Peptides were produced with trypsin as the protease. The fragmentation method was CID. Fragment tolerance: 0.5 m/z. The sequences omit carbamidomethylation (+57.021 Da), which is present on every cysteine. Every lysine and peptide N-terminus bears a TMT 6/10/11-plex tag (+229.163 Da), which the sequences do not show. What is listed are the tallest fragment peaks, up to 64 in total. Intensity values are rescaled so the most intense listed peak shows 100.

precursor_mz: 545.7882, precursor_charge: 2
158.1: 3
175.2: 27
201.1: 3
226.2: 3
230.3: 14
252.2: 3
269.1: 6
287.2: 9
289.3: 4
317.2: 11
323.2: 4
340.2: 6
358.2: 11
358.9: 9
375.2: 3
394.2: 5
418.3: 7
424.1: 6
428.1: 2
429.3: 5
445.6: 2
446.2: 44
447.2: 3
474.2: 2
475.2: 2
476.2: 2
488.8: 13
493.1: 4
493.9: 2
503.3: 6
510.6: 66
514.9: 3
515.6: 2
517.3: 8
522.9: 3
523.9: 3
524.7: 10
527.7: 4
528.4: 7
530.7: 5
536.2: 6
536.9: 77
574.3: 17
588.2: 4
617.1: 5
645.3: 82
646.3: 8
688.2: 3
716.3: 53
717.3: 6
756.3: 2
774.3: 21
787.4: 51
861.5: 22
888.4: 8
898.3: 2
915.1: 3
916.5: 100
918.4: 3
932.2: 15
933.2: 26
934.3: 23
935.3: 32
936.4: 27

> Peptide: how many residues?
9 residues in total.

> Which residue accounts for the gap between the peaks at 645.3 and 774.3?
The residue mass of glutamate (E) is 129.0, which matches the gap of 129.0.

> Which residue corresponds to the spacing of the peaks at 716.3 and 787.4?
The residue mass of alanine (A) is 71.0, which matches the gap of 71.1.

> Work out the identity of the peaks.
- y1, 175.2
- y3, 375.2
- y5, 517.3
- y7, 645.3
- y8, 774.3
- b1, 317.2
- b3, 503.3
- b4, 574.3
- b6, 716.3
- b7, 787.4
- b8, 916.5
- y1-NH3, 158.1
- y2-NH3, 287.2
- y3-NH3, 358.2
- y8-H2O, 756.3
- a1, 289.3
- a2, 418.3
- a8, 888.4
- y4 or b2, 446.2
- prec-H2O++, 536.9
- y7 isotope, 646.3
- b6 isotope, 717.3

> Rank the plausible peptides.
SEGAAAAER (0.99)

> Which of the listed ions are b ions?
b1, b3, b4, b6, b7 and b8.